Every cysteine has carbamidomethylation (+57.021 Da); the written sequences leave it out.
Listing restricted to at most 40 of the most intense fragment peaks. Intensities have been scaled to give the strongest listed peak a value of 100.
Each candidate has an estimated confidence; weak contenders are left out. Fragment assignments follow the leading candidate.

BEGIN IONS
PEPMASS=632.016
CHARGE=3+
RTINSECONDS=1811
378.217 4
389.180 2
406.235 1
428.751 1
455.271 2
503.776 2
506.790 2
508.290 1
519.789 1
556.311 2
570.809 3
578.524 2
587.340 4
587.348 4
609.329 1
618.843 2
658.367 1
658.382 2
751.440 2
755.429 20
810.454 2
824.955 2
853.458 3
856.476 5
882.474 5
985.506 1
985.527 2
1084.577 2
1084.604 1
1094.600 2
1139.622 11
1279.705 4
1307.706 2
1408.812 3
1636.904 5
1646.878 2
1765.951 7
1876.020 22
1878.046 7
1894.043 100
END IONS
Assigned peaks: 587.340 (y5) | 658.382 (y6 +A) | 755.429 (y7 +P) | 378.217 (y7++) | 856.476 (y8 +T) | 428.751 (y8++) | 985.527 (y9 +E) | 1084.577 (y10 +V) | 1408.812 (y13 +KPV) | 1636.904 (y15 +MP) | 1765.951 (y16 +E) | 389.180 (b3 +KEM) | 810.454 (b7) | 455.271 (b8++ +V) | 519.789 (b9++ +E) | 1139.622 (b10 +T) | 618.843 (b11++ +P) | 1307.706 (b12 +A) | 1646.878 (b15 +PIE) | 1279.705 (a12) | 1894.043 (parent) | 609.329 (int PAPIET)
Match: KEMPKPVVETPAPIETK [confident]
PTMs: none
Monoisotopic mass: 1893.0281 Da
Intensity explained: 75%
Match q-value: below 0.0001
Source protein: Translation initiation factor IF-2 (infB, A0A3M7TCL1)
Location: 186-202
Protein's organism: Chryseobacterium nematophagum
Observed mass: 1893.026 Da
Order not fixed by the main ion series: K5-V7, P13-E15, T16-K17

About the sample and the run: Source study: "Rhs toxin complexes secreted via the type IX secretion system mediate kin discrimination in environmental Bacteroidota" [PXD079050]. Sample species: Chryseobacterium nematophagum. The digest was prepared with trypsin. Instrument = timsTOF HT.